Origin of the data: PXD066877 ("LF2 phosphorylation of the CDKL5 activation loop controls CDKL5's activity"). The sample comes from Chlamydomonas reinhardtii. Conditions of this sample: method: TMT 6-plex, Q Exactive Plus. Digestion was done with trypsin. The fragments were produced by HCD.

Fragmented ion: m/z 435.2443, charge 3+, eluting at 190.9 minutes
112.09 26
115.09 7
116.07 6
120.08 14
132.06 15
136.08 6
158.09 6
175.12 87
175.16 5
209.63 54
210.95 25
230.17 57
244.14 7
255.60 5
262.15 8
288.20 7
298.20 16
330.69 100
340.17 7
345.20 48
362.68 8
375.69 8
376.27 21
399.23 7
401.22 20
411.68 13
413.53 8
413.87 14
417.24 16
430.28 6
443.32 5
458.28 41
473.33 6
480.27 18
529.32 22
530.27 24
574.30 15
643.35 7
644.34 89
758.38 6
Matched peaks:
y1 +R 175.12
y3++ +SR 209.63
y5++ +LE 330.69
y8++ +IAD 480.27
b1 +[+229.1629]-D 345.20
b2 +I 458.28
b3 +A 529.32
b4 +D 644.34
y1-NH3 158.09
y3-NH3 401.22
y4-NH3 530.27
y5-NH3 643.35
y6-NH3 758.38
a2 430.28
int. SR 244.14
imm. R-NH3 112.09
whole tag 230.17
Putative peptide: [+229.1629]-DIADLESRR [99%]
Mods: a TMT 6/10/11-plex tag on the N-terminus
Error: +1.2 ppm
Intensity explained: 72%
Precursor neutral mass: 1302.711 Da